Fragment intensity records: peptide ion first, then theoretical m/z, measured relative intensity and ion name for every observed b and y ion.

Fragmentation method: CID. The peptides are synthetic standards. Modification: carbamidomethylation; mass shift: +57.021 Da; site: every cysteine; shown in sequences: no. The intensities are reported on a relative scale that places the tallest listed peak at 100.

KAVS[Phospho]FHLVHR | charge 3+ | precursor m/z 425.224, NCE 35
mass = 156.593 | y = 2.0 | label = y2^2
mass = 175.119 | y = 18.0 | label = y1
mass = 200.139 | y = 3.0 | label = b2
mass = 233.607 | y = 7.0 | label = b4^2
mass = 262.669 | y = 15.0 | label = y4^2
mass = 299.208 | y = 2.0 | label = b3
mass = 312.178 | y = 21.0 | label = y2
mass = 331.198 | y = 14.0 | label = y5^2
mass = 375.670 | y = 36.0 | label = b6^2
mass = 404.732 | y = 38.0 | label = y6^2
mass = 411.246 | y = 33.0 | label = y3
mass = 432.212 | y = 3.0 | label = b7^2
mass = 466.206 | y = 2.0 | label = b4
mass = 481.747 | y = 3.0 | label = b8^2
mass = 488.232 | y = 39.0 | label = y7^2
mass = 524.330 | y = 100.0 | label = y4
mass = 537.766 | y = 8.0 | label = y8^2
mass = 550.276 | y = 10.0 | label = b9^2
mass = 573.284 | y = 51.0 | label = y9^2
mass = 613.275 | y = 2.0 | label = b5
mass = 661.389 | y = 3.0 | label = y5
mass = 750.333 | y = 3.0 | label = b6

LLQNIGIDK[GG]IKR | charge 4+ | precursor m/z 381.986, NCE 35
mass = 227.175 | y = 4.0 | label = b2
mass = 296.187 | y = 2.0 | label = y6^3
mass = 315.194 | y = 9.0 | label = y7^3
mass = 329.722 | y = 2.0 | label = y4^2
mass = 352.889 | y = 5.0 | label = y8^3
mass = 355.234 | y = 2.0 | label = b3
mass = 387.235 | y = 6.0 | label = y5^2
mass = 416.298 | y = 2.0 | label = y3
mass = 443.777 | y = 24.0 | label = y6^2
mass = 469.277 | y = 19.0 | label = b4
mass = 471.284 | y = 4.0 | label = y11^3
mass = 472.288 | y = 100.0 | label = y7^2
mass = 528.830 | y = 2.0 | label = y8^2
mass = 582.361 | y = 1.0 | label = b5
mass = 639.382 | y = 2.0 | label = b6

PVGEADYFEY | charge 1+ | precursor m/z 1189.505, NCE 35
mass = 383.193 | y = 12.0 | label = b4
mass = 454.230 | y = 20.0 | label = b5
mass = 458.192 | y = 1.0 | label = y3
mass = 569.257 | y = 56.0 | label = b6
mass = 621.255 | y = 1.0 | label = y4
mass = 732.320 | y = 34.0 | label = b7
mass = 807.320 | y = 3.0 | label = y6
mass = 879.388 | y = 43.0 | label = b8
mass = 936.362 | y = 2.0 | label = y7
mass = 993.384 | y = 13.0 | label = y8
mass = 1008.431 | y = 100.0 | label = b9
mass = 1092.452 | y = 3.0 | label = y9

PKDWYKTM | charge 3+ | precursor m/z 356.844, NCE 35
mass = 150.058 | y = 30.5 | label = y1
mass = 171.095 | y = 5.1 | label = b3^2
mass = 190.104 | y = 10.2 | label = y3^2
mass = 226.155 | y = 15.3 | label = b2
mass = 251.106 | y = 15.3 | label = y2
mass = 264.134 | y = 22.0 | label = b4^2
mass = 271.636 | y = 6.8 | label = y4^2
mass = 341.182 | y = 66.1 | label = b3
mass = 345.666 | y = 20.3 | label = b5^2
mass = 364.675 | y = 3.4 | label = y5^2
mass = 379.201 | y = 33.9 | label = y3
mass = 409.713 | y = 57.6 | label = b6^2
mass = 460.237 | y = 100.0 | label = b7^2
mass = 486.236 | y = 40.7 | label = y7^2
mass = 527.261 | y = 3.4 | label = b4
mass = 542.264 | y = 15.3 | label = y4
mass = 690.325 | y = 11.9 | label = b5
mass = 728.344 | y = 1.7 | label = y5

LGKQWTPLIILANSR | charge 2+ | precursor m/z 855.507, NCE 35
mass = 299.208 | y = 5.0 | label = b3
mass = 376.194 | y = 4.0 | label = y3
mass = 427.266 | y = 14.0 | label = b4
mass = 447.231 | y = 7.0 | label = y4
mass = 498.814 | y = 2.0 | label = y9^2
mass = 549.338 | y = 1.0 | label = y10^2
mass = 560.315 | y = 12.0 | label = y5
mass = 613.346 | y = 13.0 | label = b5
mass = 632.395 | y = 2.0 | label = b11^2
mass = 673.399 | y = 18.0 | label = y6
mass = 706.406 | y = 3.0 | label = y12^2
mass = 714.393 | y = 32.0 | label = b6
mass = 724.935 | y = 2.0 | label = b13^2
mass = 768.451 | y = 2.0 | label = b14^2
mass = 770.454 | y = 23.0 | label = y13^2
mass = 786.483 | y = 8.0 | label = y7
mass = 798.965 | y = 6.0 | label = y14^2
mass = 811.446 | y = 4.0 | label = b7
mass = 899.567 | y = 2.0 | label = y8
mass = 924.530 | y = 3.0 | label = b8
mass = 996.620 | y = 100.0 | label = y9
mass = 1037.614 | y = 10.0 | label = b9
mass = 1097.668 | y = 48.0 | label = y10
mass = 1150.698 | y = 8.0 | label = b10
mass = 1263.782 | y = 5.0 | label = b11
mass = 1283.747 | y = 40.0 | label = y11
mass = 1334.819 | y = 3.0 | label = b12
mass = 1411.806 | y = 22.0 | label = y12
mass = 1448.862 | y = 1.0 | label = b13

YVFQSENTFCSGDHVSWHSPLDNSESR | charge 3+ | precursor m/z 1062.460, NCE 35
mass = 354.151 | y = 2.2 | label = y6^2
mass = 391.194 | y = 1.1 | label = y3
mass = 410.207 | y = 3.3 | label = b3
mass = 478.226 | y = 1.1 | label = y4
mass = 502.736 | y = 4.3 | label = y9^2
mass = 538.266 | y = 2.2 | label = b4
mass = 571.265 | y = 7.6 | label = y10^2
mass = 592.269 | y = 22.8 | label = y5
mass = 625.298 | y = 3.3 | label = b5
mass = 664.305 | y = 5.4 | label = y11^2
mass = 707.295 | y = 9.8 | label = y6
mass = 707.821 | y = 3.3 | label = y12^2
mass = 754.341 | y = 3.3 | label = b6
mass = 757.355 | y = 4.3 | label = y13^2
mass = 820.380 | y = 4.3 | label = y7
mass = 825.885 | y = 31.5 | label = y14^2
mass = 836.838 | y = 6.5 | label = b14^2
mass = 868.384 | y = 5.4 | label = b7
mass = 883.398 | y = 9.8 | label = y15^2
mass = 886.373 | y = 5.4 | label = b15^2
mass = 911.909 | y = 22.8 | label = y16^2
mass = 917.432 | y = 37.0 | label = y8
mass = 929.889 | y = 3.3 | label = b16^2
mass = 955.425 | y = 26.1 | label = y17^2
mass = 969.431 | y = 48.9 | label = b8
mass = 1004.464 | y = 37.0 | label = y9
mass = 1022.928 | y = 6.5 | label = b17^2
mass = 1035.440 | y = 39.1 | label = y18^2
mass = 1091.458 | y = 18.5 | label = b18^2
mass = 1108.974 | y = 27.2 | label = y19^2
mass = 1116.500 | y = 2.2 | label = b9
mass = 1134.974 | y = 21.7 | label = b19^2
mass = 1141.523 | y = 10.9 | label = y10
mass = 1159.498 | y = 28.3 | label = y20^2
mass = 1183.500 | y = 2.2 | label = b20^2
mass = 1216.520 | y = 35.9 | label = y21^2
mass = 1240.042 | y = 8.7 | label = b21^2
mass = 1276.530 | y = 6.5 | label = b10
mass = 1281.041 | y = 38.1 | label = y22^2
mass = 1297.556 | y = 23.9 | label = b22^2
mass = 1324.557 | y = 100.0 | label = y23^2
mass = 1327.603 | y = 2.2 | label = y11
mass = 1354.577 | y = 6.5 | label = b23^2
mass = 1363.562 | y = 4.3 | label = b11
mass = 1388.586 | y = 15.2 | label = y24^2
mass = 1414.635 | y = 8.7 | label = y12
mass = 1420.584 | y = 2.2 | label = b12
mass = 1462.615 | y = 61.9 | label = b25^2
mass = 1506.130 | y = 3.3 | label = b26^2
mass = 1511.655 | y = 2.2 | label = y26^2
mass = 1513.703 | y = 3.3 | label = y13
mass = 1535.611 | y = 3.3 | label = b13
mass = 1650.762 | y = 7.6 | label = y14
mass = 1771.738 | y = 5.4 | label = b15
mass = 1858.770 | y = 2.2 | label = b16

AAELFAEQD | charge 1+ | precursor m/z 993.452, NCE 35
mass = 385.208 | y = 3.0 | label = b4
mass = 462.183 | y = 3.0 | label = y4
mass = 532.277 | y = 23.0 | label = b5
mass = 603.314 | y = 37.0 | label = b6
mass = 609.251 | y = 14.0 | label = y5
mass = 722.336 | y = 13.0 | label = y6
mass = 732.356 | y = 100.0 | label = b7
mass = 851.378 | y = 9.0 | label = y7
mass = 860.415 | y = 96.0 | label = b8

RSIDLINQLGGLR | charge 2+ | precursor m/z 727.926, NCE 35
mass = 357.224 | y = 4.0 | label = b3
mass = 402.246 | y = 2.0 | label = y4
mass = 470.764 | y = 1.0 | label = b8^2
mass = 472.251 | y = 66.0 | label = b4
mass = 515.330 | y = 2.0 | label = y5
mass = 584.328 | y = 1.0 | label = b11^2
mass = 585.336 | y = 5.0 | label = b5
mass = 643.389 | y = 2.0 | label = y6
mass = 649.875 | y = 2.0 | label = y12^2
mass = 698.420 | y = 10.0 | label = b6
mass = 757.432 | y = 5.0 | label = y7
mass = 812.462 | y = 4.0 | label = b7
mass = 870.516 | y = 7.0 | label = y8
mass = 940.521 | y = 6.0 | label = b8
mass = 983.600 | y = 100.0 | label = y9
mass = 1053.605 | y = 6.0 | label = b9
mass = 1098.627 | y = 5.0 | label = y10
mass = 1110.627 | y = 3.0 | label = b10
mass = 1167.648 | y = 4.0 | label = b11
mass = 1211.711 | y = 4.0 | label = y11
mass = 1280.732 | y = 8.0 | label = b12
mass = 1298.743 | y = 10.0 | label = y12

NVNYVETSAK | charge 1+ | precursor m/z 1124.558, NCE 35
mass = 406.230 | y = 85.0 | label = y4
mass = 491.225 | y = 47.0 | label = b4
mass = 535.272 | y = 81.0 | label = y5
mass = 590.293 | y = 53.0 | label = b5
mass = 634.341 | y = 49.0 | label = y6
mass = 719.336 | y = 42.0 | label = b6
mass = 797.404 | y = 51.0 | label = y7
mass = 820.384 | y = 70.0 | label = b7
mass = 907.416 | y = 42.0 | label = b8
mass = 911.447 | y = 100.0 | label = y8
mass = 978.453 | y = 38.0 | label = b9
mass = 1010.515 | y = 65.0 | label = y9